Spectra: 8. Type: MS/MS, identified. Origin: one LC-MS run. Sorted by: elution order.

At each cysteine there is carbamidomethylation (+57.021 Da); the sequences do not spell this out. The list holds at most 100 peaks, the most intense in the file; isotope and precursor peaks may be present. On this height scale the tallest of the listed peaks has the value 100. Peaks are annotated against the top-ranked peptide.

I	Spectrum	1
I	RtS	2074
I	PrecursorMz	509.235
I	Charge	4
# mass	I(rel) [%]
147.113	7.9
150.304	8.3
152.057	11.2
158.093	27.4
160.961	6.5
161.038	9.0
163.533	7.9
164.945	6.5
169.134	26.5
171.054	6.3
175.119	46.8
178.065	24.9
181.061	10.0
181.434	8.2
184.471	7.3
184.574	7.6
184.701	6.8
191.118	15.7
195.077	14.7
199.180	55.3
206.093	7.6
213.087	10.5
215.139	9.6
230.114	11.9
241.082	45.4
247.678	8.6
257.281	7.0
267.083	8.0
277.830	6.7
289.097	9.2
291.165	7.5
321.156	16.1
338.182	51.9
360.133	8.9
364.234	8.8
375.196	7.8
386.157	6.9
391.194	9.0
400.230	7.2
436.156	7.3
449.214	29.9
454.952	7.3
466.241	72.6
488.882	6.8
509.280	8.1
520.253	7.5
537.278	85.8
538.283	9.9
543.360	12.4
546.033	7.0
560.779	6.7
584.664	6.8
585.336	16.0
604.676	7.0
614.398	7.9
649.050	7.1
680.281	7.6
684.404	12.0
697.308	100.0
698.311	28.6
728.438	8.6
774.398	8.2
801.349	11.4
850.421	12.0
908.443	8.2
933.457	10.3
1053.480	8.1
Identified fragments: 158.093 = y1-NH3; 175.119 = y1; 199.180 = a2; 230.114 = int TQ; 321.156 = y2-NH3; 338.182 = y2; 360.133 = int CAQ; 364.234 = b3; 449.214 = y3-NH3; 466.241 = y3; 520.253 = y4-NH3; 537.278 = y4; 538.283 = y4 isotope; 680.281 = y5-NH3; 697.308 = y5; 698.311 = y5 isotope; 850.421 = b7; 933.457 = b8-H2O
Candidates:
1. IIHEHGYTQEECAQYR (90%)
Modified residues: only the fixed ones | Theoretical neutral mass: 2032.9061 Da | Explained intensity: 55% | Bonds covered: 7 of 15 | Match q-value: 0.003 | Order not fixed by the main ion series: I1-H3, E4-Y7, T8-E11

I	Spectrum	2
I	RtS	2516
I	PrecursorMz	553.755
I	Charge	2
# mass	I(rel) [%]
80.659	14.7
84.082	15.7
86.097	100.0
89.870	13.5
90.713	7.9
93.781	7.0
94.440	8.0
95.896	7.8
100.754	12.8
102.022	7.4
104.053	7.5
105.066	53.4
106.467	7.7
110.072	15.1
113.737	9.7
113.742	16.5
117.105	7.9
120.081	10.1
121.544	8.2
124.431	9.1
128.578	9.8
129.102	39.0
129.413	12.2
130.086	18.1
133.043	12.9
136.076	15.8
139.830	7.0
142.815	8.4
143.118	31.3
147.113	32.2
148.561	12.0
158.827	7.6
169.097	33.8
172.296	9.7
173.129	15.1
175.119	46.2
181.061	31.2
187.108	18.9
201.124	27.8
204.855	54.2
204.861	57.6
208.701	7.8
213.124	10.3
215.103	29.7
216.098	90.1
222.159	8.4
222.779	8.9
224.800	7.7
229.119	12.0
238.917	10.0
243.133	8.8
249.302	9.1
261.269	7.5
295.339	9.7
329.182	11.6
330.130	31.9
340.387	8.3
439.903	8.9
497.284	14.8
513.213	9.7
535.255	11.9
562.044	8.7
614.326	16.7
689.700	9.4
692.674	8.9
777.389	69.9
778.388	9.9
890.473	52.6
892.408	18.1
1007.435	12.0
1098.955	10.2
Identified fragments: 84.082 = imm. K-NH3; 86.097 = imm. L/I; 129.102 = y1-H2O; 130.086 = y1-NH3; 133.043 = imm. C(cam); 147.113 = y1; 187.108 = a2; 215.103 = b2; 330.130 = b3; 535.255 = y4; 777.389 = y6; 778.388 = y6 isotope; 892.408 = y7; 1007.435 = y8
Candidates:
1. VDDLEECVK (98%)
Modified residues: only the fixed ones | Theoretical neutral mass: 1105.4961 Da | Explained intensity: 31% | Bonds covered: 5 of 8 | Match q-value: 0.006 | Order not fixed by the main ion series: L4-E5, E6-V8

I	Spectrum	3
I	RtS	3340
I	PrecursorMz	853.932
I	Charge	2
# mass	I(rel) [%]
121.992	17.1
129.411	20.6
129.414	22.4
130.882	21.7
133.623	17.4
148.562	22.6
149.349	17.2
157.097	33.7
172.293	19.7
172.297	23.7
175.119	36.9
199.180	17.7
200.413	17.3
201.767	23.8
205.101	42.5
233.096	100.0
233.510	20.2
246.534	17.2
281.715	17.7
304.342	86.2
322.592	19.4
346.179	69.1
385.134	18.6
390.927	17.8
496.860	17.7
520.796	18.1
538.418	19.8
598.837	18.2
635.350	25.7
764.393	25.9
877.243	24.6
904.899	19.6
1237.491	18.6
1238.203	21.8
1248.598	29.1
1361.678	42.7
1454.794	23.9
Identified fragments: 175.119 = y1; 205.101 = a2; 233.096 = b2; 346.179 = b3; 635.350 = y5; 764.393 = y6; 1248.598 = y10; 1361.678 = y11
Candidates:
1. TMIINNQQEPTVYR (90%)
Modified residues: none | Theoretical neutral mass: 1705.8458 Da | Explained intensity: 36% | Bonds covered: 6 of 13 | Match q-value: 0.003 | Order not fixed by the main ion series: T1-M2, N5-Q8, P10-Y13

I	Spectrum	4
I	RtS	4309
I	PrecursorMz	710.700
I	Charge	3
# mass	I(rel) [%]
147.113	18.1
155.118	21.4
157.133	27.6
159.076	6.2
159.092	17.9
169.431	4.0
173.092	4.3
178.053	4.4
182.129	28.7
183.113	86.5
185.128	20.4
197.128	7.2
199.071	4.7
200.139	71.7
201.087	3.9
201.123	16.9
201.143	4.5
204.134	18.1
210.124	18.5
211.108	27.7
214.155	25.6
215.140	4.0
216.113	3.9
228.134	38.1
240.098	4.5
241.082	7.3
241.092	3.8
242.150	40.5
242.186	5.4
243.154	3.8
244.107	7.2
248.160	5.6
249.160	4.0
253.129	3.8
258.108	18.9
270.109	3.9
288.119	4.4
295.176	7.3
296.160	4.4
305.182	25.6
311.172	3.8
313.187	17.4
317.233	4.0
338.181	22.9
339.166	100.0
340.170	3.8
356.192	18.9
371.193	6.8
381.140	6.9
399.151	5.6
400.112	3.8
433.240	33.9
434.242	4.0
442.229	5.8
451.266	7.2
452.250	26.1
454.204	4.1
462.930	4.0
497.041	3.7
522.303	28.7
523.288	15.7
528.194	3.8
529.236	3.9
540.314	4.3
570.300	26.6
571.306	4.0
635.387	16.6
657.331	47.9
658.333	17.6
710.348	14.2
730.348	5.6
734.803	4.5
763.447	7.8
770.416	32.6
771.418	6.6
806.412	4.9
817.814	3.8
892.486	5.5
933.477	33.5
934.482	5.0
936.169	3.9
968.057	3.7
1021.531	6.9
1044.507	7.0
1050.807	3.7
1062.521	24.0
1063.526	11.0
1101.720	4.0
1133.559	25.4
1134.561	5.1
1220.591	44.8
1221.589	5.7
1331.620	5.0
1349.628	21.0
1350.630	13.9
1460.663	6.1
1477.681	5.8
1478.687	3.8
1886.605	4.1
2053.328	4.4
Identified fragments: 147.113 = y1; 157.133 = int IA-CO; 159.076 = int SA; 173.092 = int AT; 183.113 = int LS-H2O; 185.128 = int IA; 200.139 = a2; 201.087 = int AE; 201.123 = int LS; 201.143 = a2 isotope; 204.134 = y2; 210.124 = b2-H2O; 211.108 = b2-NH3; 214.155 = int QI-CO; 228.134 = b2; 240.098 = int QE-H2O; 242.150 = int QI; 243.154 = int QI isotope; 258.108 = int QE; 270.109 = int ESA-H2O; 288.119 = int ESA; 305.182 = y3; 313.187 = int QIA; 338.181 = b3-H2O; 339.166 = b3-NH3; 340.170 = b3-NH3 isotope; 356.192 = b3; 371.193 = int LQE; 433.240 = y5; 434.242 = y5 isotope; 442.229 = int ALQE; 451.266 = b4-H2O; 452.250 = b4-NH3; 522.303 = b5-H2O; 523.288 = b5-NH3; 540.314 = b5; 570.300 = y6; 571.306 = y6 isotope; 635.387 = b6-H2O; 657.331 = y7; 658.333 = y7 isotope; 730.348 = y14-H2O++; 763.447 = b7-H2O; 770.416 = y8; 771.418 = y8 isotope; 892.486 = b8-H2O; 933.477 = y9; 934.482 = y9 isotope; 1044.507 = y10-H2O; 1062.521 = y10; 1063.526 = y10 isotope; 1133.559 = y11; 1134.561 = y11 isotope; 1220.591 = y12; 1221.589 = y12 isotope; 1331.620 = y13-H2O; 1349.628 = y13; 1350.630 = y13 isotope; 1460.663 = y14-NH3; 1477.681 = y14; 1478.687 = y14 isotope
Candidates:
1. QVQIALQESAEYLSHGATGK (99%)
Modified residues: none | Theoretical neutral mass: 2129.0753 Da | Explained intensity: 83% | Bonds covered: 16 of 19 | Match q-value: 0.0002 | Order not fixed by the main ion series: Q1-V2, I4-A5, G16-A17

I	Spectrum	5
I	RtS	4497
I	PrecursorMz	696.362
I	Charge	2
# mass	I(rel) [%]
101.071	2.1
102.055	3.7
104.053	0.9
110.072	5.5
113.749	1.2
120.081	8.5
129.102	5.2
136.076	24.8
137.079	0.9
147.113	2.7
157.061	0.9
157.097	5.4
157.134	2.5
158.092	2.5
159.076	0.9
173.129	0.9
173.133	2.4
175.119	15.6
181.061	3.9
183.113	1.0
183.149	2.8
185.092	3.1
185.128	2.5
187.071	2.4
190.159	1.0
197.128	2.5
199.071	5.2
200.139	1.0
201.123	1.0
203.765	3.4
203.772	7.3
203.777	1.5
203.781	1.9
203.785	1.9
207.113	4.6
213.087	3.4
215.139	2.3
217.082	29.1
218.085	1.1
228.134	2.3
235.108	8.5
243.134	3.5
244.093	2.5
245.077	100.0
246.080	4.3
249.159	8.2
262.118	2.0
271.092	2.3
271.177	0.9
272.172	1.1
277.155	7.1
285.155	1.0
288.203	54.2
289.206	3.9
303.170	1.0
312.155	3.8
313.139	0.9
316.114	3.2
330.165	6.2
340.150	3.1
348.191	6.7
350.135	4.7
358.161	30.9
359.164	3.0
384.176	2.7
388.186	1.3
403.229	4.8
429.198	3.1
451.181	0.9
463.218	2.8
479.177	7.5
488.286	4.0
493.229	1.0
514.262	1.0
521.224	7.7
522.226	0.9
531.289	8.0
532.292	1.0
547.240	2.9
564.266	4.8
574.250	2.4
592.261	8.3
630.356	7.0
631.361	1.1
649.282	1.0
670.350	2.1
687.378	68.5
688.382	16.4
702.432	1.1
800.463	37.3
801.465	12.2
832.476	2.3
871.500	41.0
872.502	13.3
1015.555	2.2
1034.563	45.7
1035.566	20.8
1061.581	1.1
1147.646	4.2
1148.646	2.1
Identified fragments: 101.071 = imm. Q; 102.055 = imm. E; 129.102 = int GV-CO; 136.076 = imm. Y; 137.079 = imm. Y isotope; 157.097 = int GV; 157.134 = int AI-CO; 158.092 = y1-NH3; 175.119 = y1; 185.128 = int AI; 200.139 = int VQ-CO; 207.113 = int YA-CO; 215.139 = int EI-CO; 217.082 = a2; 218.085 = a2 isotope; 228.134 = int VQ; 235.108 = int YA; 243.134 = int EI; 244.093 = int QD; 245.077 = b2; 246.080 = b2 isotope; 249.159 = int IY-CO; 271.177 = y2-NH3; 277.155 = int IY; 285.155 = int GVQ; 288.203 = y2; 289.206 = y2 isotope; 330.165 = a3; 340.150 = b3-H2O; 348.191 = int IYA; 358.161 = b3; 359.164 = b3 isotope; 403.229 = y3; 493.229 = a4; 514.262 = y4-NH3; 521.224 = b4; 522.226 = b4 isotope; 531.289 = y4; 532.292 = y4 isotope; 564.266 = a5; 574.250 = b5-H2O; 592.261 = b5; 630.356 = y5; 631.361 = y5 isotope; 670.350 = y6-NH3; 687.378 = y6; 688.382 = y6 isotope; 800.463 = y7; 801.465 = y7 isotope; 871.500 = y8; 872.502 = y8 isotope; 1034.563 = y9; 1035.566 = y9 isotope; 1147.646 = y10; 1148.646 = y10 isotope
Candidates:
1. DEIYAIGVQDLR (99%)
Modified residues: none | Theoretical neutral mass: 1390.7092 Da | Explained intensity: 85% | Bonds covered: 10 of 11 | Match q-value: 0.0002 | Order not fixed by the main ion series: D1-E2

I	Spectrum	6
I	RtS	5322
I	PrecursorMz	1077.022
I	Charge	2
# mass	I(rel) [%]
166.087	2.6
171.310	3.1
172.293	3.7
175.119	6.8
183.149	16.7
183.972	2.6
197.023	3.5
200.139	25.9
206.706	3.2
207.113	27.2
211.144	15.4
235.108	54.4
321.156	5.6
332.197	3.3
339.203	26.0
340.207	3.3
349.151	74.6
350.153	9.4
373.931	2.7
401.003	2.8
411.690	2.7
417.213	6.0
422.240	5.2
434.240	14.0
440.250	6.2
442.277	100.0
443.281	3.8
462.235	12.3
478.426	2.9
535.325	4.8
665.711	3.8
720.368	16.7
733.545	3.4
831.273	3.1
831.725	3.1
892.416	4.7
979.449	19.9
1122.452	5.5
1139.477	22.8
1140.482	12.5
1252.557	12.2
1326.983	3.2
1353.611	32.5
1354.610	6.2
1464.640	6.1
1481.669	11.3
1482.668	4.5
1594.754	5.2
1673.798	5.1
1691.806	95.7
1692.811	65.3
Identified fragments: 175.119 = y1; 183.149 = int IP-CO; 207.113 = a2; 211.144 = int IP; 235.108 = b2; 321.156 = a3; 339.203 = int PLQ; 340.207 = int PLQ isotope; 349.151 = b3; 350.153 = b3 isotope; 434.240 = a4; 440.250 = int PLQT; 442.277 = y4; 443.281 = y4 isotope; 462.235 = b4; 720.368 = y6; 892.416 = y8; 979.449 = y9; 1122.452 = y10-NH3; 1139.477 = y10; 1140.482 = y10 isotope; 1252.557 = y11; 1353.611 = y12; 1354.610 = y12 isotope; 1464.640 = y13-NH3; 1481.669 = y13; 1482.668 = y13 isotope; 1594.754 = y14; 1673.798 = y15-H2O; 1691.806 = y15; 1692.811 = y15 isotope
Candidates:
1. SFNIPLQTLCSGDYDGPLR (99%)
Modified residues: only the fixed ones | Theoretical neutral mass: 2152.0259 Da | Explained intensity: 88% | Bonds covered: 13 of 18 | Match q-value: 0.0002 | Order not fixed by the main ion series: S1-F2, G12-D13, Y14-D15, G16-L18

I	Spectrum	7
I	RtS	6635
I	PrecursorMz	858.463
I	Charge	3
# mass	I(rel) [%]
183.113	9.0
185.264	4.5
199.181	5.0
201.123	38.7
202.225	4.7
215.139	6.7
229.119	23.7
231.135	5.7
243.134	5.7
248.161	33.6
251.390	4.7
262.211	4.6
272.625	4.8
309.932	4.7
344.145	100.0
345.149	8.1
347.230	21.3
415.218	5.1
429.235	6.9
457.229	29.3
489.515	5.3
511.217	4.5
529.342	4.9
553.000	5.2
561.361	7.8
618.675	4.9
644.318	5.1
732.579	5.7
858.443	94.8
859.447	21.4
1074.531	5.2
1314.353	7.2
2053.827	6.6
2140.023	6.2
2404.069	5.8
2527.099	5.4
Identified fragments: 201.123 = a2; 215.139 = int TL; 229.119 = b2; 231.135 = y2-NH3; 243.134 = int LE; 248.161 = y2; 344.145 = b3; 345.149 = b3 isotope; 347.230 = y3; 415.218 = int LAET; 429.235 = a4; 457.229 = b4; 561.361 = y5
Candidates:
1. IDDLLESFLGIRDPDLAETLVTK (90%)
Modified residues: none | Theoretical neutral mass: 2572.3636 Da | Explained intensity: 56% | Bonds covered: 6 of 22 | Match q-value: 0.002 | Order not fixed by the main ion series: I1-D2, L5-E18, T19-L20, T22-K23

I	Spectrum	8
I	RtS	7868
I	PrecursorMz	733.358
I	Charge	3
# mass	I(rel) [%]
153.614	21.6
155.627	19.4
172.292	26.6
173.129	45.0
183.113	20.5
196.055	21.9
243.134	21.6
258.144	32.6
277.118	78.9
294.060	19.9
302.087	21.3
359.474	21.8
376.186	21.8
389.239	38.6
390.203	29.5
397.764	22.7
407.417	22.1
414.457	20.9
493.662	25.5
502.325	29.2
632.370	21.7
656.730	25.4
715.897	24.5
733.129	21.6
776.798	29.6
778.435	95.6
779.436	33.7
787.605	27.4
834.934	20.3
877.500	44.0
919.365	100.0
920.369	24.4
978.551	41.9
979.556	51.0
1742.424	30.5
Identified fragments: 258.144 = y2-H2O; 376.186 = int VFE; 389.239 = y3; 390.203 = int FEI; 502.325 = y4; 778.435 = y6; 779.436 = y6 isotope; 877.500 = y7; 919.365 = b8; 920.369 = b8 isotope; 978.551 = y8; 979.556 = y8 isotope
Candidates:
1. QELNMMGDMAVTVFEILEK (90%)
Modified residues: none | Theoretical neutral mass: 2197.0469 Da | Explained intensity: 47% | Bonds covered: 6 of 18 | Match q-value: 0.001 | Order not fixed by the main ion series: Q1-D8, M9-V11, F14-E15, L17-K19

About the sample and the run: Proteolytic enzyme: trypsin. Measurements were performed with Q Exactive as the instrument.